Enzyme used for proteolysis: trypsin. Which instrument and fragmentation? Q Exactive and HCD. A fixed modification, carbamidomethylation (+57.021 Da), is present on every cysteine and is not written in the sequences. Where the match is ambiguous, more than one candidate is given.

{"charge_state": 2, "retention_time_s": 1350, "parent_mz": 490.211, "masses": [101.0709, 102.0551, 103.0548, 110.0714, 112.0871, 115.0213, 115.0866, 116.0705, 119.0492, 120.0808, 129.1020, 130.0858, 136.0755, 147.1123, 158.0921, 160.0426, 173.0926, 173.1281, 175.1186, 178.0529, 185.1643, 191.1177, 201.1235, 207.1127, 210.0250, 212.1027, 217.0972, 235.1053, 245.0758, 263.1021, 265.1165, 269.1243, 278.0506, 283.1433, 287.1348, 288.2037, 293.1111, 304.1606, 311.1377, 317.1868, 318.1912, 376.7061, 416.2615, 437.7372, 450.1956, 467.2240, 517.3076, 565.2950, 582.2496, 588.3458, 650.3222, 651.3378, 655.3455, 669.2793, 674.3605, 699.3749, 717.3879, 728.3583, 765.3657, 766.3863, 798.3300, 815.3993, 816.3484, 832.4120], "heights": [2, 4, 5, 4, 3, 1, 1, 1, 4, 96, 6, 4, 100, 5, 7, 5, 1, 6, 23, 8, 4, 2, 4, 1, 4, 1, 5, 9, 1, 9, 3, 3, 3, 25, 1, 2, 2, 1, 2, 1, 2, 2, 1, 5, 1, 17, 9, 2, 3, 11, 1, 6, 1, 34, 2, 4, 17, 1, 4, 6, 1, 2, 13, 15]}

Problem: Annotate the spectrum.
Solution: y1 = 175.1186; y2 = 304.1606; y3 = 467.2240; y4 = 582.2496; y5 = 669.2793; y6 = 816.3484; b2 = 311.1377; y1-NH3 = 158.0921; y2-NH3 = 287.1348; y3-NH3 = 450.1956; a2 = 283.1433; internal FS-CO = 207.1127; internal FS-H2O = 217.0972; internal FS = 235.1053; internal YE-CO = 265.1165; internal YE = 293.1111; Imm-E = 102.0551; Imm-R-NH3 = 112.0871; Imm-F = 120.0808; Imm-Y = 136.0755

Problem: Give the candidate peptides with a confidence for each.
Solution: {"YFSDYER": "almost certain, 99%"}

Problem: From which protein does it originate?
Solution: Extracellular serine/threonine protein kinase FAM20C (FAM20C, Q8IXL6), residues 301 to 307.